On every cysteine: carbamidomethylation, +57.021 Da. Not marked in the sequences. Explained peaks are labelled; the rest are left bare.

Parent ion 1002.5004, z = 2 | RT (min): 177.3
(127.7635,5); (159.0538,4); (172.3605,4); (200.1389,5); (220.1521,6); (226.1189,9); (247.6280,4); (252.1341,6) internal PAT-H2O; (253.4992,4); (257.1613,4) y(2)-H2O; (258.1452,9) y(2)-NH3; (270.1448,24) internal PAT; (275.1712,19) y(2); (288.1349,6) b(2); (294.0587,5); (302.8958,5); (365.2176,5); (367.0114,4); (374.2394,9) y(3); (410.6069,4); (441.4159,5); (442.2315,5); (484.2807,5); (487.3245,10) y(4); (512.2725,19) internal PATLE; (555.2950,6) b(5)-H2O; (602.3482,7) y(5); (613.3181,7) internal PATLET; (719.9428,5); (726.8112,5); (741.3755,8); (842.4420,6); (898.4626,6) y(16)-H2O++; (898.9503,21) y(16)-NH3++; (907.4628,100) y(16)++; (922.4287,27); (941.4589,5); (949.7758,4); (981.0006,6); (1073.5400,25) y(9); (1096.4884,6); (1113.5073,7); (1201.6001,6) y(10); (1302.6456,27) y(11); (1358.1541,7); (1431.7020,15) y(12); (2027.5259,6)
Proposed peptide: [Carbamyl]-FPATLETQEQDVDLVQK
Reliability: high, 99%
PTMs: carbamylation on the N-terminus | Molecular formula: C87H138N22O32 | Mass error: +0.7 ppm | Matched intensity: 66% | Protein: Interstitial collagenase (MMP1, P03956) | Residues: 20-36 | Protein's organism: Homo sapiens | Precursor neutral mass: 2002.986 Da | Residues whose order the peaks leave open: A3-L5, E9-V12, Q16-K17

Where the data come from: This one is from Homo sapiens. The method of fragmentation was HCD.